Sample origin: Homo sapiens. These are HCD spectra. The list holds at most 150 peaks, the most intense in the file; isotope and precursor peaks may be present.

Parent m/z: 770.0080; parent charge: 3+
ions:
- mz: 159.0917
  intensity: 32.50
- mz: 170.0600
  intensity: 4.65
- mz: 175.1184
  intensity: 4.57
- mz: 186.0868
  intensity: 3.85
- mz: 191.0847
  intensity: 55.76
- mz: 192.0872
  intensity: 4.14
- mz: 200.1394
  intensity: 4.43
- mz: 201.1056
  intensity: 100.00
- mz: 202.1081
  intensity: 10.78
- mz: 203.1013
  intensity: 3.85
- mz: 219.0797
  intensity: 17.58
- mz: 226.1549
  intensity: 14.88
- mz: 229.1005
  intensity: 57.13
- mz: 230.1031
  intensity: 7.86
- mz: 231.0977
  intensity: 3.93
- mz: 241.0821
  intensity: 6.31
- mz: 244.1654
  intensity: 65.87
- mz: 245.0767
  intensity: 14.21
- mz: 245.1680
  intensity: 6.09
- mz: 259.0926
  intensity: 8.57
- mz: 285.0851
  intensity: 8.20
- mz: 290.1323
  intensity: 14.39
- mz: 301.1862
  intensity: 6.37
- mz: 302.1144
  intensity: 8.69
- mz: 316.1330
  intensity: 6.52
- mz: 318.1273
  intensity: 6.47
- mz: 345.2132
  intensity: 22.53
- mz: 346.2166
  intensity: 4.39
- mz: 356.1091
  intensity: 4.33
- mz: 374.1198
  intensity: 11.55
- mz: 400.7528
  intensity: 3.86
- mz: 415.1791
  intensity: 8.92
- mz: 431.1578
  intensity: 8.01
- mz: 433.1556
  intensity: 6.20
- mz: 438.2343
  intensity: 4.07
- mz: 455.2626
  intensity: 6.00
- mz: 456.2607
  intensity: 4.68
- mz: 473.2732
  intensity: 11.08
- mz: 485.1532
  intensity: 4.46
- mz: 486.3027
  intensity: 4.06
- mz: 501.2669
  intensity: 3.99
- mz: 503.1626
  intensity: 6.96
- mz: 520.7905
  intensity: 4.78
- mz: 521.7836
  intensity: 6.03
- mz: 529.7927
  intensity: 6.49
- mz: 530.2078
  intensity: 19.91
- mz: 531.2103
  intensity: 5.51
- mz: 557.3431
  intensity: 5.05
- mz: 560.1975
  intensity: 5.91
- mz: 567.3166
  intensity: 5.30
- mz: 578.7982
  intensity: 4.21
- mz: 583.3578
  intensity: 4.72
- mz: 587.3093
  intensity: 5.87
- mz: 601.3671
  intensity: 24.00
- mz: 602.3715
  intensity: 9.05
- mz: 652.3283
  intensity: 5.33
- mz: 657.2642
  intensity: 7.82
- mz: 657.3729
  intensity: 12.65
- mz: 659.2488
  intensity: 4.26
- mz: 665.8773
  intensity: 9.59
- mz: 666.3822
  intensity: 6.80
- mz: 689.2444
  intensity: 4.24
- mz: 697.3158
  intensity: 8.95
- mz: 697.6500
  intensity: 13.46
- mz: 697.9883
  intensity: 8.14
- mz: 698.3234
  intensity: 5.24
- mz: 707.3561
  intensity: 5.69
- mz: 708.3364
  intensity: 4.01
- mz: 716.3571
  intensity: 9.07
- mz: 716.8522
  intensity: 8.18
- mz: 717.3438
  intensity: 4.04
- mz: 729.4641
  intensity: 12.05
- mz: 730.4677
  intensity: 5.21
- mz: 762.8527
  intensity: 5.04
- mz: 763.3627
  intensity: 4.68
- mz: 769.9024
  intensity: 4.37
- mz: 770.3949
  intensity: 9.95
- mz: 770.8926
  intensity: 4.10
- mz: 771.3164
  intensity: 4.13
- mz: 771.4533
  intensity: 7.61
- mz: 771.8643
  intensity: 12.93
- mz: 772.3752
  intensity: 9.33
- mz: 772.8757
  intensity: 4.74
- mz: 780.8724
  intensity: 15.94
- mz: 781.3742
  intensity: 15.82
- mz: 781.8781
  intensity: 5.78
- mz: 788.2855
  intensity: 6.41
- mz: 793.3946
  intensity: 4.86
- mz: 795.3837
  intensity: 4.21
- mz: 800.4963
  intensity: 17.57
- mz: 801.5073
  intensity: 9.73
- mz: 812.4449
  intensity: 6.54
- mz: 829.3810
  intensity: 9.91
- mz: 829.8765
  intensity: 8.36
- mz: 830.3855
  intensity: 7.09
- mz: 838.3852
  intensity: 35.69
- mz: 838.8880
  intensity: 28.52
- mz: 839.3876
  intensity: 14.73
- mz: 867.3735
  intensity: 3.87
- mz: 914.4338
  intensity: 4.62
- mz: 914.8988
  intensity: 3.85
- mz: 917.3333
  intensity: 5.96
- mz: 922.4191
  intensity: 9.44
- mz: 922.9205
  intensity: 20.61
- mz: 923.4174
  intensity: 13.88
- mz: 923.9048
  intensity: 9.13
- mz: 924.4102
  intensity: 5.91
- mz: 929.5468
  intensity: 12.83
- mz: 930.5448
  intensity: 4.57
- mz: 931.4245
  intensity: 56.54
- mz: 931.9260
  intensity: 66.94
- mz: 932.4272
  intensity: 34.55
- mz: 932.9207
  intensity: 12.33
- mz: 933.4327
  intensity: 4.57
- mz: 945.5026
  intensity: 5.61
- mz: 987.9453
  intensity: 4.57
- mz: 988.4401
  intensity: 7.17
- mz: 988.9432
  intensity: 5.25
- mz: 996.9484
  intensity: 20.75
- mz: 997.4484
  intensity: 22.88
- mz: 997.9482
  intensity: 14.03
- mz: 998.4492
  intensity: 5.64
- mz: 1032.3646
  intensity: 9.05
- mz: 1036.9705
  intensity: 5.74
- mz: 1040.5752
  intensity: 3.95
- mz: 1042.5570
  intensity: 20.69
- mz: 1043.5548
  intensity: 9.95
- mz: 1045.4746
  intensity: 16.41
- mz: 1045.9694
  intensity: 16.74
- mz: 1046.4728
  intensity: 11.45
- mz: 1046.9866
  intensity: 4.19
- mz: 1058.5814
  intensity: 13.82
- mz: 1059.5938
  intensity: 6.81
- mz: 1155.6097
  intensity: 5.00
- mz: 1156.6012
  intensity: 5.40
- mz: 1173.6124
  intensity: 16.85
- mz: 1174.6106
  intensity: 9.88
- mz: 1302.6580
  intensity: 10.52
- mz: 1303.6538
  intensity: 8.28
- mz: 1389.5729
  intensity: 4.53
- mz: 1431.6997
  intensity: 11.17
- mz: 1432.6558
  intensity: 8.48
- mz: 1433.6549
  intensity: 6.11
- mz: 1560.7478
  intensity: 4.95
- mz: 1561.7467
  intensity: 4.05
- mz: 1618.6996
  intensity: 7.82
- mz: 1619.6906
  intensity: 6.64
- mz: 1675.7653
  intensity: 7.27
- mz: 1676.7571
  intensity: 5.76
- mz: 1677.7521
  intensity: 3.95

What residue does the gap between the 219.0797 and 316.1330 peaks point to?
A difference of 97.0533 is observed; it matches proline (P), residue mass 97.0528.

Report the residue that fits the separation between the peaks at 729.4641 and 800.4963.
The difference is 71.0322, which corresponds to alanine (A), residue mass 71.0371.

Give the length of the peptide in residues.
Length: 19 residues.

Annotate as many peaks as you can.
244.17 = y2+ | 345.21 = y3+ | 473.27 = y4+ | 601.37 = y5+ | 301.19 = y5++ | 729.46 = y6+ | 800.50 = y7+ | 400.75 = y7++ | 929.55 = y8+ | 1058.58 = y9+ | 529.79 = y9++ | 1173.61 = y10+ | 587.31 = y10++ | 1302.66 = y11+ | 1431.70 = y12+ | 716.36 = y12++ | 1560.75 = y13+ | 780.87 = y13++ | 1675.77 = y14+ | 838.39 = y14++ | 931.42 = y15++ | 996.95 = y16++ | 1045.47 = y17++ | 697.32 = y17+++ | 219.08 = b2+ | 316.13 = b3+ | 226.15 = y2-H2O+ | 455.26 = y4-H2O+ | 583.36 = y5-H2O+ | 1040.58 = y9-H2O+ | 520.79 = y9-H2O++ | 1155.61 = y10-H2O+ | 578.80 = y10-NH3++ | 707.36 = y12-H2O++ | 771.86 = y13-H2O++ | 829.38 = y14-H2O++ | 922.42 = y15-H2O++ | 922.92 = y15-NH3++ | 987.95 = y16-H2O++ | 988.44 = y16-NH3++ | 1036.97 = y17-NH3++ | 191.08 = a2+ | 200.14 = int AK | 201.11 = int MP-CO | 229.10 = int MP | 231.10 = int EE-CO | 241.08 = int EE-H2O | 245.08 = int DE | 259.09 = int EE | 290.13 = int MW-CO | 302.11 = int WD | 318.13 = int MW | 356.11 = int DEE-H2O | 374.12 = int DEE | 415.18 = int PMW | 431.16 = int WDE | 433.16 = int MWD | 486.30 = int KKQT | 503.16 = int DEEE | 530.21 = int PMWD | 560.20 = int WDEE | 659.25 = int PMWDE | 159.09 = imm(W) | 192.09 = a2+ 13C | 202.11 = int MP-CO 13C | 230.10 = int MP 13C | 245.17 = y2+ 13C | 346.22 = y3+ 13C | 531.21 = int PMWD 13C | 602.37 = y5+ 13C | 697.65 = y17+++ 13C | 697.99 = y17+++ 13C2 | 698.32 = y17+++ 13C3 | 716.85 = y12++ 13C | 730.47 = y6+ 13C | 781.37 = y13++ 13C | 781.88 = y13++ 13C2 | 829.88 = y14-H2O++ 13C | 830.39 = y14-H2O++ 13C2 | 838.89 = y14++ 13C | 839.39 = y14++ 13C2 | 923.42 = y15-NH3++ 13C | 930.54 = y8+ 13C | 931.93 = y15++ 13C | 932.43 = y15++ 13C2 | 932.92 = y15++ 13C3 | 988.94 = y16-NH3++ 13C | 997.45 = y16++ 13C | 997.95 = y16++ 13C2 | 998.45 = y16++ 13C3 | 1045.97 = y17++ 13C | 1046.47 = y17++ 13C2 | 1059.59 = y9+ 13C | 1174.61 = y10+ 13C | 1303.65 = y11+ 13C | 1561.75 = y13+ 13C | 1676.76 = y14+ 13C | 1677.75 = y14+ 13C2

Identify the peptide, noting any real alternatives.
* SMPMWDEEEDEEAKKQTPK (firm, 99%)